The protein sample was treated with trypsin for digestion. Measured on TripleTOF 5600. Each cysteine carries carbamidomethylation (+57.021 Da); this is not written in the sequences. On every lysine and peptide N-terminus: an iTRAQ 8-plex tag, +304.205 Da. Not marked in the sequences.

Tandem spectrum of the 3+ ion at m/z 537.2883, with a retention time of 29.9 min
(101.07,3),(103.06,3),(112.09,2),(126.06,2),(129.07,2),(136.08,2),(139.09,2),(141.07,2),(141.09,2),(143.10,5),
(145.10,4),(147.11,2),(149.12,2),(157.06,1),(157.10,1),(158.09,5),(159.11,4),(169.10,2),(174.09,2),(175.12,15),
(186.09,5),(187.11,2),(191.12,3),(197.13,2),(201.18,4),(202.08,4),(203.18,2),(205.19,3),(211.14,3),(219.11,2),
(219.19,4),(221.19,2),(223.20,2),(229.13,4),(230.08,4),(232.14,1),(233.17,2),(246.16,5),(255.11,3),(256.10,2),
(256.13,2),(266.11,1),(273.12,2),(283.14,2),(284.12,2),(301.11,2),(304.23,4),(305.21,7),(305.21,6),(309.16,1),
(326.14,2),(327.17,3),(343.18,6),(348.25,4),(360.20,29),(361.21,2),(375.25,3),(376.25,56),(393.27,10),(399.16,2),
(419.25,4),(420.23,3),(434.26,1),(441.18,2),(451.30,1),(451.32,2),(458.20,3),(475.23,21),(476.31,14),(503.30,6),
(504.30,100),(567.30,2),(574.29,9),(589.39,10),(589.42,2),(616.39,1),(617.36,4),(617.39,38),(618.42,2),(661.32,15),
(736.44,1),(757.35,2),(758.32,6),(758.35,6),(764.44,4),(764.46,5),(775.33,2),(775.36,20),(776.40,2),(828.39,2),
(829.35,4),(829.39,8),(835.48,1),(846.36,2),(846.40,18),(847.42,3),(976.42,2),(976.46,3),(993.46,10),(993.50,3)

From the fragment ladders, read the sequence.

Precursor record: m/z 537.2883 | charge 3+ | neutral mass 1608.843 Da.

The y series goes from the C-terminus, and its starting value is water plus a proton (19.018):
y1 175.12: +156.10 = R
y2 246.16: +71.04 = A
y3 360.20: +114.04 = N
y4 475.23: +115.03 = D
y5 574.29: +99.06 = V
y6 661.32: +87.03 = S
y7 775.36: +114.04 = N
y8 846.40: +71.04 = A
y9 993.46: +147.06 = F
Interval from the last y ion to the full peptide (MH+): 616.39 = tentatively R + R, after taking off the terminal +304.21

b series, read from the N-terminus, starting from a proton (1.007):
b1 376.25: +375.24 = A with the terminal +304.21
b2 504.30: +128.05 = Q
b3 617.39: +113.09 = L/I
b4 764.46: +147.07 = F
b5 835.48: +71.02 = A

The spectrum is assigned to AQIFANSVDNAR, calculated mass 1608.853 Da. Caveat: nothing in these steps tells L from I.

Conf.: secure
Matched peaks: 101.07 (immonium Q), 158.09 (y1-17), 159.11 (int. SV-28), 169.10 (int. SV-18), 174.09 (int. NS-28), 175.12 (y1), 186.09 (int. AN), 187.11 (int. SV), 191.12 (int. FA-28), 202.08 (int. NS), 219.11 (int. FA), 229.13 (y2-17), 230.08 (int. DN), 246.16 (y2), 301.11 (int. DNA), 305.21 (cleaved tag), 343.18 (y3-17), 348.25 (a1), 360.20 (y3), 376.25 (b1), 458.20 (y4-17), 475.23 (y4), 476.31 (a2), 504.30 (b2), 574.29 (y5), 589.39 (a3), 617.39 (b3), 661.32 (y6), 757.35 (y7-18), 764.46 (b4), 775.36 (y7), 828.39 (y8-18), 829.39 (y8-17), 835.48 (b5), 846.40 (y8), 976.46 (y9-17), 993.46 (y9)